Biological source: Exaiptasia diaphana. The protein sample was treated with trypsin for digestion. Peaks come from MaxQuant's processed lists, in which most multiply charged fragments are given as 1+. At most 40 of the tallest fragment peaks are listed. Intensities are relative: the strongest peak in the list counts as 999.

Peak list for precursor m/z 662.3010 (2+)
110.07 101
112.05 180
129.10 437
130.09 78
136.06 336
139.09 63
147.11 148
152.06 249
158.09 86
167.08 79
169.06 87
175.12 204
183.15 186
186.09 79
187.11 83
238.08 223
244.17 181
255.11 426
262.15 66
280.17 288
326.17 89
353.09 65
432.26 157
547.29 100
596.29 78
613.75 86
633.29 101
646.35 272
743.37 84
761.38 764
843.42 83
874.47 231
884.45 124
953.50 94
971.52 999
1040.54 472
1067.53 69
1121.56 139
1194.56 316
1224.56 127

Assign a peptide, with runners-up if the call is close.
NAS(+79.97)PIDVDREK
ID confidence: very high

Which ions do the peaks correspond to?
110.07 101 none
112.05 180 none
129.10 437 y1-H2O
130.09 78 y1-NH3
136.06 336 none
139.09 63 none
147.11 148 y1
152.06 249 none
158.09 86 a2
167.08 79 none
169.06 87 b2-NH3
175.12 204 none
183.15 186 none
186.09 79 b2
187.11 83 none
238.08 223 none
244.17 181 none
255.11 426 b3-H3PO4
262.15 66 none
280.17 288 none
326.17 89 internal-PID
353.09 65 b3
432.26 157 y3
547.29 100 y4
596.29 78 none
613.75 86 none
633.29 101 none
646.35 272 y5
743.37 84 y6-H2O
761.38 764 y6
843.42 83 none
874.47 231 y7
884.45 124 none
953.50 94 y8-H2O
971.52 999 y8
1040.54 472 y9-H3PO4
1067.53 69 none
1121.56 139 none
1194.56 316 none
1224.56 127 none

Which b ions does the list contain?
b2 and b3.